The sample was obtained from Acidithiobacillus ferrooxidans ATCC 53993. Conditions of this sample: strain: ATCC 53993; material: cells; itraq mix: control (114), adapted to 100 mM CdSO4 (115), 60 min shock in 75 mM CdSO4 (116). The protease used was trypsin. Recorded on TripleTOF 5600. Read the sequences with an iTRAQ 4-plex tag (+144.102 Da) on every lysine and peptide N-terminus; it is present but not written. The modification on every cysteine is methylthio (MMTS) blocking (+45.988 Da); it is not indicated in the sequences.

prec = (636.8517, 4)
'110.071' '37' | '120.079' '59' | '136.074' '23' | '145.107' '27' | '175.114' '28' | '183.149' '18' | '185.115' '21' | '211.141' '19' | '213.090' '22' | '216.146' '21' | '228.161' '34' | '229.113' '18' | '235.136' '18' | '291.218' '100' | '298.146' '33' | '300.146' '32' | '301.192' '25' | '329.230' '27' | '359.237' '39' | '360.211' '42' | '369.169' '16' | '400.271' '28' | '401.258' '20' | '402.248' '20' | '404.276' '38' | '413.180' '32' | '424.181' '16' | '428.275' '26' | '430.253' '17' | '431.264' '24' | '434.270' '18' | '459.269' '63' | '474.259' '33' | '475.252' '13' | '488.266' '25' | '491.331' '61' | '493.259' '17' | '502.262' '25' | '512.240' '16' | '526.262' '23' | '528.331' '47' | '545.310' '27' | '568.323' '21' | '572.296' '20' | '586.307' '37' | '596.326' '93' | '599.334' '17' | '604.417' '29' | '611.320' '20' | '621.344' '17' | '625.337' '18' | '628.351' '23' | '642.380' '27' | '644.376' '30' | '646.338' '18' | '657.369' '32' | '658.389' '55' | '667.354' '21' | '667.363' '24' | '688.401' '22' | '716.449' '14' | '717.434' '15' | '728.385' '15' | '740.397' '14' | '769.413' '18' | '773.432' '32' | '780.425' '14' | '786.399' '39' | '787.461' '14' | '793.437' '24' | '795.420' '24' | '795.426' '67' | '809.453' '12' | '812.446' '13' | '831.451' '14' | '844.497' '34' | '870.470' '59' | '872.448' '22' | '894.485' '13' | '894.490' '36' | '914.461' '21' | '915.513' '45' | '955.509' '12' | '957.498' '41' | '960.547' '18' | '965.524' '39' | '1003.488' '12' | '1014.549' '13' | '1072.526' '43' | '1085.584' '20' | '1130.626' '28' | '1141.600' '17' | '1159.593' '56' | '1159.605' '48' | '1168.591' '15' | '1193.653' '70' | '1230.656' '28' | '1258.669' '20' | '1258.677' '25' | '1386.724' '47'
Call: ASGVHAQVALDALPLSPDLADLAR [very high, 99%]
Modified residues: only the fixed ones | Formula: C109[13C]3H186N31[15N]O35 | Calculated mass: 2543.3829 Da | Error: -2.1 ppm | Share of listed intensity explained: 23% | Bonds covered: 14 of 23 | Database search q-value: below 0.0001 | Source protein: Thiamine-monophosphate kinase (thiL, A0A2W1K5C5) | Residues whose order the peaks leave open: S2-V4, L10-D11, A12-L15, P17-D18, L22-R24
Labelled peaks: 110.07 -> imm. H | 216.15 -> b1 | 359.24 -> y3 | 459.27 -> b4 | 474.26 -> y4 | 545.31 -> y5 | 596.33 -> b5 | 658.39 -> y6 | 667.36 -> b6 | 795.42 -> b7 | 870.47 -> y8 | 894.49 -> b8 | 957.50 -> y9 | 965.52 -> b9 | 1141.60 -> b22-NH3²⁺ | 1193.65 -> b11